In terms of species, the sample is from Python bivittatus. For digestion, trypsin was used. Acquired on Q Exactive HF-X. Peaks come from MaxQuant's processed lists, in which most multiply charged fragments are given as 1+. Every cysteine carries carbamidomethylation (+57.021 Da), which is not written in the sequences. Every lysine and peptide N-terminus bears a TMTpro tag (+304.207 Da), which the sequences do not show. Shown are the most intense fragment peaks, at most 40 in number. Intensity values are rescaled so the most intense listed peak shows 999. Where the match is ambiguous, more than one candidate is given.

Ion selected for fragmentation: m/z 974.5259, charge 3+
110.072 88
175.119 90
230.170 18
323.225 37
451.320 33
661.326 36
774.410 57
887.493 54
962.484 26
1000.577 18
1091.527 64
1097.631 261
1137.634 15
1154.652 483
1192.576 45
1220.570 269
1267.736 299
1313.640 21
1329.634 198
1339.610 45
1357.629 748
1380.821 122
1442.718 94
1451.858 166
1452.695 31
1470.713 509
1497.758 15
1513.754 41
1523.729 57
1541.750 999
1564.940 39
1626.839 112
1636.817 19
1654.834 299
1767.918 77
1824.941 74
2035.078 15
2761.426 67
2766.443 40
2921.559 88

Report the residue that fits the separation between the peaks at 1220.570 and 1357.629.
The interval measures 137.059 and matches histidine (H), residue mass 137.059.

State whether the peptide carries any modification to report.
Modifications to report: none.

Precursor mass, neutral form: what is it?
2920.556 Da [(m/z − 1.00728) × 3].

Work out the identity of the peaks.
- 175.119: y1 +R
- 661.326: y6
- 774.410: y7 +L
- 887.493: y8 +L
- 1000.577: y9 +L
- 1097.631: y10 +P
- 1154.652: y11 +G
- 1267.736: y12 +L
- 1380.821: y13 +I
- 1451.858: y14 +A
- 1564.940: y15 +L
- 962.484: b5
- 1091.527: b6 +E
- 1220.570: b7 +E
- 1357.629: b8 +H
- 1470.713: b9 +L
- 1541.750: b10 +A
- 1654.834: b11 +I
- 1767.918: b12 +L
- 1824.941: b13 +G
- 2035.078: b15 +PL
- 1137.634: y11-NH3
- 1339.610: b8-H2O
- 1452.695: b9-H2O
- 1523.729: b10-H2O
- 1636.817: b11-H2O
- 1192.576: a7
- 1329.634: a8
- 1442.718: a9
- 1513.754: a10
- 1626.839: a11
- 2921.559: prec
- 110.072: imm(H)

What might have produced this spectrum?
ERNEEEEHLAILGPLLLTNVGDR
Certainty: near certain
Lower-ranked matches: nothing close

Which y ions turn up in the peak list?
y1, y6, y7, y8, y9, y10, y11, y12, y13, y14 and y15.

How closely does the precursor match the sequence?
By calculation the m/z is 974.5266, which means an error of -0.7 ppm.

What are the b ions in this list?
b5, b6, b7, b8, b9, b10, b11, b12, b13 and b15.